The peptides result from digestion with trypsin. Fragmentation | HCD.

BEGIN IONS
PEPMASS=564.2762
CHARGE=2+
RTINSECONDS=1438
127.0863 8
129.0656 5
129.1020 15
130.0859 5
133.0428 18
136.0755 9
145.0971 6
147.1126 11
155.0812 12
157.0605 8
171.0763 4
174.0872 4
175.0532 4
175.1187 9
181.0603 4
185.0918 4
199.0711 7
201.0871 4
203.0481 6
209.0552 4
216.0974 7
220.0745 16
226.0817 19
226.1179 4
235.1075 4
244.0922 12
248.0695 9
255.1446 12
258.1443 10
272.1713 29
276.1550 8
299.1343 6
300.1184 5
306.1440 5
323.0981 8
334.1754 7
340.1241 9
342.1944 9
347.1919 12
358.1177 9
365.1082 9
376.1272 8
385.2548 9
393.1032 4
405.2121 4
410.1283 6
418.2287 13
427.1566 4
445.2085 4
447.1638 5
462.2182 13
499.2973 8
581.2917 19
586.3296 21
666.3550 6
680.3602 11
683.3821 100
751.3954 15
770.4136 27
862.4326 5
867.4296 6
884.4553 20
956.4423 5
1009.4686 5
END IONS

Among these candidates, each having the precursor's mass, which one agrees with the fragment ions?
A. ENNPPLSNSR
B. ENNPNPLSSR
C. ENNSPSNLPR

Best fit: C
The matched b and y ions number 4 for A, 4 for B and 10 for C.

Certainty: secure
Peak labels: y1 = 175.12 | internal-SP = 185.09 | a2 = 216.10 | b2-H2O = 226.08 | b2 = 244.09 | y2-NH3 = 255.14 | y2 = 272.17 | internal-NSP = 299.13 | b3-H2O = 340.12 | y6 2+ = 342.19 | y3 = 385.25 | b4-H2O = 427.16 | y4 = 499.30 | y5 = 586.33 | y6-NH3 = 666.36 | y6 = 683.38 | y7 = 770.41 | y8-NH3 = 867.43 | y8 = 884.46